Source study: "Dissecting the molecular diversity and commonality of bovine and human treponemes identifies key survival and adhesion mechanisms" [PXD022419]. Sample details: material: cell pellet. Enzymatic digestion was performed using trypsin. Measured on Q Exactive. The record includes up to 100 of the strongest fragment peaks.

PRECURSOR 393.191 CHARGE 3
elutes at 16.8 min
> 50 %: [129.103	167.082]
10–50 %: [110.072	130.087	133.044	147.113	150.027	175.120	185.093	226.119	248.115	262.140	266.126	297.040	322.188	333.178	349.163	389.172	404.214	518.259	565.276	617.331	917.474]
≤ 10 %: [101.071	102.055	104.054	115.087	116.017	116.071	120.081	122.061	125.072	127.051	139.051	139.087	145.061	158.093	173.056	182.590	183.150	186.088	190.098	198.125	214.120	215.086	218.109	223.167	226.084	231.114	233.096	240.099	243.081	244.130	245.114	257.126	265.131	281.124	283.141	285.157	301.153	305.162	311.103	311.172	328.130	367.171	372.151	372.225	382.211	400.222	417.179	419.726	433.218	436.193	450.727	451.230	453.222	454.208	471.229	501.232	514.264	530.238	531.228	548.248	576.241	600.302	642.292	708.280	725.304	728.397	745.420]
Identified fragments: 147.113 is y1 +K; 262.140 is y2 +D; 333.178 is y3 +A; 404.214 is y4 +A; 518.259 is y5 +N; 617.331 is y6 +V; 745.420 is y7 +K; 917.474 is y9 +GD; 281.124 is b5^2; 129.103 is y1-18; 130.087 is y1-17; 244.130 is y2-18; 245.114 is y2-17; 501.232 is y5-17; 600.302 is y6-17; 728.397 is y7-17; 450.727 is y9-17^2; 243.081 is b2-18; 642.292 is b6-18; 102.055 is a1; 233.096 is a2; 257.126 is internal NAA; 285.157 is internal VNA; 301.153 is internal GDK; 372.151 is internal NAAD; 400.222 is internal GDKV; 104.054 is imm. M
Peptide matches:
  EMGDKVNAADK - 0.99
Modified residues: none | Monoisotopic mass: 1176.5445 Da | Explained intensity: 36% | Bonds covered: 8 of 10 | Source protein: Chaperone protein DnaK (dnaK, A0AA87TFF2) | Residues: 545-555 | Observed mass: 1176.551 Da
Looks chimeric with: HGATSC[+57.0215]NEFR/3 at m/z 393.51, with 175.120 is y1; 266.126 is b3; 322.188 is y2; 367.171 is b4; 451.230 is y3; 454.208 is b5; 565.276 is y4; 725.304 is y5